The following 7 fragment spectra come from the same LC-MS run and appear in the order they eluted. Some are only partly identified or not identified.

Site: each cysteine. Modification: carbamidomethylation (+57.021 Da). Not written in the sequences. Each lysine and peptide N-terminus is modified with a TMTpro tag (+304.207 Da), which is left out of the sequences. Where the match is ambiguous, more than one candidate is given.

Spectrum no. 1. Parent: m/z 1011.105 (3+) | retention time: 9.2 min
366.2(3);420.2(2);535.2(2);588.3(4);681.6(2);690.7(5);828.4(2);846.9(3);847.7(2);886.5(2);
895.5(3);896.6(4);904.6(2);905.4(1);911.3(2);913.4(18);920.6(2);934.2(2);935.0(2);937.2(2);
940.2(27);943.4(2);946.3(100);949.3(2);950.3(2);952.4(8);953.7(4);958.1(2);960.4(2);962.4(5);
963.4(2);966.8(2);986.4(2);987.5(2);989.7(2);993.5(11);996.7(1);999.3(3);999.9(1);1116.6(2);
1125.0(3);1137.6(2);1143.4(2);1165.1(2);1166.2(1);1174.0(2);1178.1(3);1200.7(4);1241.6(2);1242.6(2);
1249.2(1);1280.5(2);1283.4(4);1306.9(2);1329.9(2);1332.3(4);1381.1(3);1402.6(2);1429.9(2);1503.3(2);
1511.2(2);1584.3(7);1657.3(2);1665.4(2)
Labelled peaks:
* 588.3 = y2 +HK
* 690.7 = y6(2+)
* 953.7 = y10(2+)
* 535.2 = b2 +DD
* 846.9 = y9-98(2+)
* 904.6 = y10-98(2+)
Peptide matches:
1. DDS[Phospho]HSAEDS[Phospho]EDEKDDHK, 55%
2. DDSHS[Phospho]AEDS[Phospho]EDEKDDHK, 35%

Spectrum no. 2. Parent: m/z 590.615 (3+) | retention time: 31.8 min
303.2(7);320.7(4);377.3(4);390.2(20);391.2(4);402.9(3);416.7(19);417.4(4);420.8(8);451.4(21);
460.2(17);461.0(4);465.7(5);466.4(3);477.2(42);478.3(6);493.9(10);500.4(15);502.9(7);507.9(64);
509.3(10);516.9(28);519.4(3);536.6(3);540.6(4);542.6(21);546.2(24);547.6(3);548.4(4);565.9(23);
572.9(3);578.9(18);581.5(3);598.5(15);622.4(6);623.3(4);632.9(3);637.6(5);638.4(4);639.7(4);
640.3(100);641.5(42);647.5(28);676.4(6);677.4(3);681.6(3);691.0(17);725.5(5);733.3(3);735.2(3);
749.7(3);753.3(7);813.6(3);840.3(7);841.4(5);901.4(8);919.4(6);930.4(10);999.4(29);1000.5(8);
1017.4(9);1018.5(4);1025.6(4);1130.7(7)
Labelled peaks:
* 303.2 = y2 +QR
* 390.2 = y3 +S
* 477.2 = y4 +S
* 640.3 = y5 +Y
* 320.7 = y5(2+)
* 753.3 = y6 +I
* 377.3 = y6(2+)
* 840.3 = y7 +S
* 420.8 = y7(2+)
* 542.6 = y9(2+) +DE
* 519.4 = b2 +TL
* 930.4 = b5 +S[Phospho]DE
* 1017.4 = b6 +S
* 509.3 = b6(2+)
* 565.9 = b7(2+) +I
* 647.5 = b8(2+) +Y
* 691.0 = b9(2+) +S
* 622.4 = y5-18
* 416.7 = b5-98(2+)
* 919.4 = b6-98
* 999.4 = b6-18
* 500.4 = b6-18(2+)
* 516.9 = b7-98(2+)
* 598.5 = b8-98(2+)
* 460.2 = b6-98(2+) or y4-17
* 391.2 = y3 13C
* 478.3 = y4 13C
* 641.5 = y5 13C
* 1000.5 = b6-18 13C
* 1018.5 = b6 13C
Peptide matches:
1. TLS[Phospho]DESIYSSQR, 80%
2. T[Phospho]LSDESIYSSQR, 20%

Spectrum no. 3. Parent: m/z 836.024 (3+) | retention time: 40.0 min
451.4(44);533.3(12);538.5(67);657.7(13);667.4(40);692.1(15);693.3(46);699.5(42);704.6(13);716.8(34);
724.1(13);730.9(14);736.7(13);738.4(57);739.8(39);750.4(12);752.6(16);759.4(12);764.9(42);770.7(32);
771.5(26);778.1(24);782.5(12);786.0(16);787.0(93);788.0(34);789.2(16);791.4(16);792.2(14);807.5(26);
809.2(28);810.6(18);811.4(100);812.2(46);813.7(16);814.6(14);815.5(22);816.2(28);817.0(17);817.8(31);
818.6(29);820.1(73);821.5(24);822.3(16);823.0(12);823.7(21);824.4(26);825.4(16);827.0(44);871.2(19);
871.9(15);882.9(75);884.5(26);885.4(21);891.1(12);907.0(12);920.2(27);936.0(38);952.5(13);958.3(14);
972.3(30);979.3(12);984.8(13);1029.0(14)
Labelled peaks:
* 451.4 = y1 +K
* 538.5 = y2 +S
* 667.4 = y3 +E
* 738.4 = y4 +A
* 533.3 = b2 +DL
* 693.3 = b3 +C
* 820.1 = b11(2+)
* 984.8 = b14(2+) +EAE
* 811.4 = b11-18(2+)
* 936.0 = b14-98(2+)
Peptide matches:
1. DLCPS[Phospho]EAES[Phospho]DAEAESK, 90%

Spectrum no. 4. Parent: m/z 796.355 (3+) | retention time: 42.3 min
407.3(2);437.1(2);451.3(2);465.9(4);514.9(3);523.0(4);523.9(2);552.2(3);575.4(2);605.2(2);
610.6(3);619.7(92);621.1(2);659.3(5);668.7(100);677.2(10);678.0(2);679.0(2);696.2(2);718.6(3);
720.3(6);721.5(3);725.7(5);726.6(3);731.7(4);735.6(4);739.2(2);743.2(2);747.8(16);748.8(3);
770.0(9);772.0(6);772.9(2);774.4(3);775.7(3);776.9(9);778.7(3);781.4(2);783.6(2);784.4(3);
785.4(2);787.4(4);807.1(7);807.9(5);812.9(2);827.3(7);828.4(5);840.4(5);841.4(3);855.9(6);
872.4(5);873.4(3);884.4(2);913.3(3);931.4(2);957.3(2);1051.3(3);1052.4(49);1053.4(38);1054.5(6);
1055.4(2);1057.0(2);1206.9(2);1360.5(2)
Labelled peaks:
* 931.4 = y7
* 619.7 = y10(2+) +PLP
* 668.7 = y11(2+) +P
* 774.4 = y13(2+) +PD
* 855.9 = y14(2+) +Y
* 677.2 = b4
* 840.4 = b5 +Y
* 1052.4 = b7 +PD
* 696.2 = y6-98
* 678.0 = b4 13C
* 841.4 = b5 13C
* 1053.4 = b7 13C
Peptide matches:
1. GAEDYPDPPLPHSYS[Phospho]SDR, 45%
2. GAEDYPDPPLPHSYSS[Phospho]DR, 25%
3. GAEDYPDPPLPHS[Phospho]YSSDR, 25%

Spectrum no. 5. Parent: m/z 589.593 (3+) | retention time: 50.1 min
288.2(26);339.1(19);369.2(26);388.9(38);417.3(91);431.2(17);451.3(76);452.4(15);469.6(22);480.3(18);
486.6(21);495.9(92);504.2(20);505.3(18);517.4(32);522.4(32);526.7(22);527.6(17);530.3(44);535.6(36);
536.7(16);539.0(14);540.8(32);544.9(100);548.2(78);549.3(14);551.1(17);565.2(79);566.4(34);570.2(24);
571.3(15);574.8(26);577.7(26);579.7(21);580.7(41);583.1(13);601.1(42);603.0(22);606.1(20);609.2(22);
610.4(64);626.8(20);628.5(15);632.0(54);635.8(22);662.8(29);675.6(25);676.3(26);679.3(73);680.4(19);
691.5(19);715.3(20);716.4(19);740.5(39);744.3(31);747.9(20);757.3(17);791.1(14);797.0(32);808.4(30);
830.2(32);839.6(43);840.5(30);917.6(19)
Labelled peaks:
* 288.2 = y2 +LR
* 417.3 = y3 +E
* 548.2 = y4 +M
* 679.3 = y5 +M
* 808.4 = y6 +E
* 526.7 = y8(2+) +DE
* 570.2 = y9(2+) +S
* 715.3 = b4
* 480.3 = b6(2+) +DE
* 544.9 = b7(2+) +E
* 610.4 = b8(2+) +M
* 740.5 = b10(2+) +ME
* 797.0 = b11(2+) +L
* 530.3 = b3-98
* 495.9 = b7-98(2+)
* 626.8 = b9-98(2+)
* 691.5 = b10-98(2+)
* 747.9 = b11-98(2+)
* 431.2 = b6-98(2+) or b2-98
* 549.3 = y4 13C
* 680.4 = y5 13C
Peptide matches:
1. GS[Phospho]VSDEEMMELR, 98%

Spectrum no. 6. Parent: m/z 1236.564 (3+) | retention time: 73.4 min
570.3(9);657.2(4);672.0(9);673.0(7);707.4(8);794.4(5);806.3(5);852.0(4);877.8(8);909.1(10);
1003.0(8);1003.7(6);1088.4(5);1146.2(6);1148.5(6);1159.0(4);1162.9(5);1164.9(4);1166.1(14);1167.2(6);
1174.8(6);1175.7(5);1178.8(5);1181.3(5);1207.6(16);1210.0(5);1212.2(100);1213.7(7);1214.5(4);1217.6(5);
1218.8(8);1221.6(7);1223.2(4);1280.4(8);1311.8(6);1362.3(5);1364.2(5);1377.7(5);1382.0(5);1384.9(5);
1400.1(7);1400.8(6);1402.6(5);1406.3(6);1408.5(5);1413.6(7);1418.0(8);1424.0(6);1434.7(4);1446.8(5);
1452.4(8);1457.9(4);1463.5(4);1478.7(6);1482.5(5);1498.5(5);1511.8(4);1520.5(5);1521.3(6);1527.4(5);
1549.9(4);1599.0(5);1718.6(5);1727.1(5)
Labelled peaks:
* 570.3 = y5
* 707.4 = y6 +H
* 877.8 = y8 +AV
* 672.0 = y12(2+)
* 909.1 = y16(2+)
* 1166.1 = y21(2+)
* 1280.4 = y23(2+) +LD
* 1549.9 = y27(2+)
* 1377.7 = b9
* 794.4 = b5-98
* 1478.7 = b11-98
* 1402.6 = b23-98(2+)
* 1452.4 = b24-98(2+)
* 1718.6 = b29-98(2+)
Peptide matches:
1. GTFS[Phospho]DQELDAQSLDDEDDSLQHAVHPALNR, 65%
2. GT[Phospho]FSDQELDAQSLDDEDDSLQHAVHPALNR, 25%

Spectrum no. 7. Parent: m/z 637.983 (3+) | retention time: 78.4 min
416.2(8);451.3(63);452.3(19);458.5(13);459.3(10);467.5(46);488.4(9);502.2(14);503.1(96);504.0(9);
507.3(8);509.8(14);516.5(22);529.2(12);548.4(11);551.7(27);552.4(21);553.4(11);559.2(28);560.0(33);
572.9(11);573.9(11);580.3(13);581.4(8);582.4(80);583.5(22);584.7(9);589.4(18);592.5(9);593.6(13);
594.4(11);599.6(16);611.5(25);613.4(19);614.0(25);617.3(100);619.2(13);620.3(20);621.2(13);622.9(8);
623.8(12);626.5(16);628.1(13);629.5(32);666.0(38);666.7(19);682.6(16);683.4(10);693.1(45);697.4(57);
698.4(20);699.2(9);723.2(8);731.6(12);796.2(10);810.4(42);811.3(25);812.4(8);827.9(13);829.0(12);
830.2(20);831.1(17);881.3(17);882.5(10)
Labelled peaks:
* 451.3 = y1 +K
* 582.4 = y2 +M
* 697.4 = y3 +D
* 810.4 = y4 +L
* 509.8 = y6(2+) +HA
* 593.6 = y7(2+) +S[Phospho]
* 580.3 = b3 +SGM
* 551.7 = b7(2+)
* 666.0 = b9(2+) +LD
* 467.5 = b6-98(2+)
* 503.1 = b7-98(2+)
* 452.3 = y1 13C
* 583.5 = y2 13C
* 698.4 = y3 13C
* 811.3 = y4 13C
Peptide matches:
1. SGMFS[Phospho]HALDMK, 90%
2. S[Phospho]GMFSHALDMK, 5%

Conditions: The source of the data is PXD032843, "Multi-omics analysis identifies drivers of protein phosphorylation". The sample comes from Mus musculus. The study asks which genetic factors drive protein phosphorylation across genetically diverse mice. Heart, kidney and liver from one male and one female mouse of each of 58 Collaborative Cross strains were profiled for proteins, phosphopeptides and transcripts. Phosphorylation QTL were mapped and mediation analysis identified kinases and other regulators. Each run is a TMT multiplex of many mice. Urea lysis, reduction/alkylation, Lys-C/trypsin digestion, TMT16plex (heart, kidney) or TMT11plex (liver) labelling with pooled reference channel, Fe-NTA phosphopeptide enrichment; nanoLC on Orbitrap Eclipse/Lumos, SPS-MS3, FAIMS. Recorded for this sample: strain: Collaborative Cross strains (mixed in multiplex); material: kidney; treatment: fasted 6 hours; extract: Fe-NTA phosphopeptide enrichment; multiplexed samples: male and female mice of 58 Collaborative Cross strains plus pooled reference. Digestion of the proteins employed trypsin. The spectra were recorded with CID fragmentation. Fragments were measured at unit resolution, so match them within 0.5 m/z.